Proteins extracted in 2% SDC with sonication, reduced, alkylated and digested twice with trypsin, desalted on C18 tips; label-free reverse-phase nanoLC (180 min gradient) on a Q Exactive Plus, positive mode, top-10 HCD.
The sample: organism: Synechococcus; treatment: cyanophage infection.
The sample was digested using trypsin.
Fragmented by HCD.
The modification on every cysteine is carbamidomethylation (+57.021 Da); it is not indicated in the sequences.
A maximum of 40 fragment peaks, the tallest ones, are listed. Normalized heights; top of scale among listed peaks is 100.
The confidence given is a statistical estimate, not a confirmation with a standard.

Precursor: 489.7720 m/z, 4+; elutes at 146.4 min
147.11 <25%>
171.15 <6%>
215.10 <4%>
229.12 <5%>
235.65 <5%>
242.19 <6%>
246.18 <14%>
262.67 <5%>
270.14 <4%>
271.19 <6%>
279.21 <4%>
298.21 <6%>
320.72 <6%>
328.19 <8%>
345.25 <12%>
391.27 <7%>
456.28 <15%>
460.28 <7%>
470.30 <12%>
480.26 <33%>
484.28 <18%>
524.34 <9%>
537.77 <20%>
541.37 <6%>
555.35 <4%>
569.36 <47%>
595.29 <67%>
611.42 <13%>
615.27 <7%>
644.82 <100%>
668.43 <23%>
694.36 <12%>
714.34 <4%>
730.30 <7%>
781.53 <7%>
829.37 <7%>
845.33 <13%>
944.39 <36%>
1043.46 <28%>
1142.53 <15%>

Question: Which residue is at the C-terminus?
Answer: Lysine, i.e. K.

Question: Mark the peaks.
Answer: 147.11 (y1 +K) | 246.18 (y2 +V) | 345.25 (y3 +V) | 460.28 (y4 +D) | 480.26 (y8^2+) | 537.77 (y9^2+ +D) | 595.29 (y10^2+ +D) | 644.82 (y11^2+ +V) | 694.36 (y12^2+ +V) | 242.19 (b2 +LK) | 470.30 (b4 +ID) | 235.65 (b4^2+) | 569.36 (b5 +V) | 668.43 (b6 +V) | 541.37 (a5) | 215.10 (int DV) | 229.12 (int ID) | 298.21 (int VVV) | 328.19 (int IDV) | 456.28 (int KIDV)

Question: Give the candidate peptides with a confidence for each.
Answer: LKIDVVVDDERVDDVVK
Confidence in the match: 99%
Runners-up: n/a

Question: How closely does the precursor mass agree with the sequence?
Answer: The calculated m/z equals 489.7717; accordingly, the error equals +0.7 ppm.

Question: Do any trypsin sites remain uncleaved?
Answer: The chain stayed uncut after K2 and R11, which makes 2.